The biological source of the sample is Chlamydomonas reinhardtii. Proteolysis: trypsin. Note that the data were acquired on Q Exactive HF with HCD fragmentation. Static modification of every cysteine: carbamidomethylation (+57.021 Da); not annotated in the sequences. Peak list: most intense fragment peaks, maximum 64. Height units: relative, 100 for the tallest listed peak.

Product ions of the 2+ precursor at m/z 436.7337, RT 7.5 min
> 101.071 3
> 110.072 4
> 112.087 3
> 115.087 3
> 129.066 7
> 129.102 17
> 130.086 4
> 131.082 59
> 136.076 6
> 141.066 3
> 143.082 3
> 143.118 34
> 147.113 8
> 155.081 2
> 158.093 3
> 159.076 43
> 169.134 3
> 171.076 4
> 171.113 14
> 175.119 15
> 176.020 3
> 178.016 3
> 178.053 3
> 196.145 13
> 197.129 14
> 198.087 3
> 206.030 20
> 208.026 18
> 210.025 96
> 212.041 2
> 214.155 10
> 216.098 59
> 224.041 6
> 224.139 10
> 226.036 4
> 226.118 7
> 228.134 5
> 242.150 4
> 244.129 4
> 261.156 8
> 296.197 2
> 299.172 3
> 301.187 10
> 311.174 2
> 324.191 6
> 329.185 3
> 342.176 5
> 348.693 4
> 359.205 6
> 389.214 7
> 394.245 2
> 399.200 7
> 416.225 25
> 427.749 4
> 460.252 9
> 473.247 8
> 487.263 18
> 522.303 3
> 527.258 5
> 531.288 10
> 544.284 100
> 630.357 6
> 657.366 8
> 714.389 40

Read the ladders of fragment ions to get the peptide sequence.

For precursor m/z 436.7337 and charge 2+: neutral mass 871.453 Da.

y ions, from the C-terminus, starting at water plus a proton (19.018):
y1 175.119: +156.101 = R
y3 359.205: +184.086 = a gap (could be P + S, in either order)
y4 416.225: +57.020 = G
y5 487.263: +71.038 = A
y6 544.284: +57.021 = G
y7 657.366: +113.082 = L/I
y8 714.389: +57.023 = G
Intact peptide (MH+) less the final y ion: 158.07 = a gap (could be A + S, or G + T, in either order)

b series from the N-terminal end, starting value H+ (1.007):
b2 159.076: +158.069 = a gap (could be A + S, or G + T, in either order)
b3 216.098: +57.022 = G
b4 329.185: +113.087 = L/I

Partial sequence: [gap 158.069]GLGAG[gap 184.086]R. Mass does not tell L from I, so L stands for either.

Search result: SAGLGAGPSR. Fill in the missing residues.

Gap 158.069 -> SA (158.069)
Gap 184.086 -> PS (184.085)
Total: 871.451 Da calculated, 871.453 Da from the precursor.

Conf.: 0.99
Fragment annotation:
544.284	y6
131.082	a2
216.098	b3
159.076	b2
714.389	y8
143.118	int(GL-28)
416.225	y4
487.263	y5
175.119	y1
171.113	int(GL)
301.187	a4
657.366	y7
399.200	y4-17
226.118	int(AGP)
129.066	int(AG)
359.205	y3
527.258	y6-17
342.176	y3-17
228.134	int(GLG)
348.693	y8-18^2+
101.071	int(AG-28)
198.087	b3-18
141.066	b2-18
299.172	int(AGLG)
112.087	imm R-17
329.185	b4
158.093	y1-17
311.174	b4-18
155.081	int(GP)
Probable second peptide in the scan: QLVAAGANK, 2+, precursor 436.25. Ions: y1 147.113, b2 242.150, y2 261.156, y4 389.214, y5 460.252, y6 531.288, y7 630.357